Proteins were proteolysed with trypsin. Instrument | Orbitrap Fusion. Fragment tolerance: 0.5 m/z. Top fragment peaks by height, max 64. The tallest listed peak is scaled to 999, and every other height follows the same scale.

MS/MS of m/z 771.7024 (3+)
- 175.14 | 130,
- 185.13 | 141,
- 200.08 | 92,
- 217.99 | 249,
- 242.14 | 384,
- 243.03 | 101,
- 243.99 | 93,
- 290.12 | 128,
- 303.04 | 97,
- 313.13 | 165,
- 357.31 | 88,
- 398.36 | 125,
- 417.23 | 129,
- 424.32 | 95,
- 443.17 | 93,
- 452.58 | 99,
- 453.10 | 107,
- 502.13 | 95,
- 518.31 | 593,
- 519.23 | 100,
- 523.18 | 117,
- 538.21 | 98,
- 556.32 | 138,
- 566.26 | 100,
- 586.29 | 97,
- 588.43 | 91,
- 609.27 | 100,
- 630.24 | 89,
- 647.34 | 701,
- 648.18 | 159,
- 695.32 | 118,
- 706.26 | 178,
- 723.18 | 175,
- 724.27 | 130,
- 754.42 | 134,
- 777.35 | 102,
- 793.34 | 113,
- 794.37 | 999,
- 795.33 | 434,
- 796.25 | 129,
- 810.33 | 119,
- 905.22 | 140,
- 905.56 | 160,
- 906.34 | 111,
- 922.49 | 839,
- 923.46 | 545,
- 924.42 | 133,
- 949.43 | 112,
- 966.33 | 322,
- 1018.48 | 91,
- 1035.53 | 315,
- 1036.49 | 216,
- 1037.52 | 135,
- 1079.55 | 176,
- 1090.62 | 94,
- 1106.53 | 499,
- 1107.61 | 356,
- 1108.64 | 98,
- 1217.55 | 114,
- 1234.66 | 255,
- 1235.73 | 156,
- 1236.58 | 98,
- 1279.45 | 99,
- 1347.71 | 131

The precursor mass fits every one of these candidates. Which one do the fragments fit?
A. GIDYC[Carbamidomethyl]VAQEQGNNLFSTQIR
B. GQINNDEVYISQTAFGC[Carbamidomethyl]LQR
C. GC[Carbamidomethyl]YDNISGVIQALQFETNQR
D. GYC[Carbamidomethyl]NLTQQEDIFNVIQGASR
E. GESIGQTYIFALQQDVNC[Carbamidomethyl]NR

C (GC[Carbamidomethyl]YDNISGVIQALQFETNQR).

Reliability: confident, 99%
Ion assignments: y1 (175.14), b2-H2O (200.08), b2 (217.99), y2 (303.04), y3 (417.23), y4 (518.31), y4 isotope (519.23), y5 (647.34), y5 isotope (648.18), a6 (695.32), b6-NH3 (706.26), y6-NH3 (777.35), y6 (794.37), y6 isotope (795.33), b7 (810.33), y7 (922.49), y7 isotope (923.46), b17++ or b9-NH3 (949.43), b9 (966.33), y8-NH3 (1018.48), y8 (1035.53), y8 isotope (1036.49), b10 (1079.55), y9 (1106.53), y9 isotope (1107.61), y10-NH3 (1217.55), y10 (1234.66), y10 isotope (1235.73), y11 (1347.71)